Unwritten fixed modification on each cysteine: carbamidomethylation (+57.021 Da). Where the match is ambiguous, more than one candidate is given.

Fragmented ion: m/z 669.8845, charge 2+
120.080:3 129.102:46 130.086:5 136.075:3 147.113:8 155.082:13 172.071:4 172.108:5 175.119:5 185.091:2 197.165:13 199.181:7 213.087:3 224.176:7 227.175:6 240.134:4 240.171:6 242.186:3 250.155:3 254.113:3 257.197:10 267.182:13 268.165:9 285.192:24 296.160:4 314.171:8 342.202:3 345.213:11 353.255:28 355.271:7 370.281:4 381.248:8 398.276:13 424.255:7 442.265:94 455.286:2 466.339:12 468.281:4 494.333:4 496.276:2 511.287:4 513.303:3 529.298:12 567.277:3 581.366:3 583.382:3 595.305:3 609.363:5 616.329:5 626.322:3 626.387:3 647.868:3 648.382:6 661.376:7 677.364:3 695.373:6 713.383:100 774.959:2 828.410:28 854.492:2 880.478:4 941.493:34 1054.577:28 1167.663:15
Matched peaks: 129.102 (y(1)-H2O), 130.086 (y(1)-NH3), 147.113 (y(1)), 172.108 (b(1)), 185.091 (internal PS), 199.181 (internal LL-CO), 213.087 (internal DP), 227.175 (internal LL), 257.197 (a(2)), 267.182 (b(2)-H2O), 268.165 (b(2)-NH3), 285.192 (b(2)), 296.160 (internal PPT), 342.202 (internal LLD), 345.213 (y(3)), 370.281 (a(3)), 381.248 (b(3)-NH3), 398.276 (b(3)), 424.255 (y(4)-H2O), 442.265 (y(4)), 455.286 (internal LLLD), 494.333 (b(4)-NH3), 511.287 (y(5)-H2O), 529.298 (y(5)), 567.277 (internal PSSPPT), 609.363 (b(5)-NH3), 616.329 (y(6)), 626.387 (b(5)), 661.376 (prec-NH3(2+)), 695.373 (y(7)-H2O), 713.383 (y(7)), 828.410 (y(8)), 880.478 (b(8)-NH3), 941.493 (y(9)), 1054.577 (y(10)), 1167.663 (y(11))
Best hit: (carb)-KLLLDPSSPPTK
Certainty: 99%
Modified residues: carbamylation on the N-terminus
Chemical formula: C60H103N15O19
Precursor error: -0.8 ppm
Bond coverage: 10 of 11
Organism: Homo sapiens
Order not fixed by the main ion series: P10-T11

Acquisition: Source species: Homo sapiens. Digestion enzyme: trypsin. How were the ions fragmented? By HCD.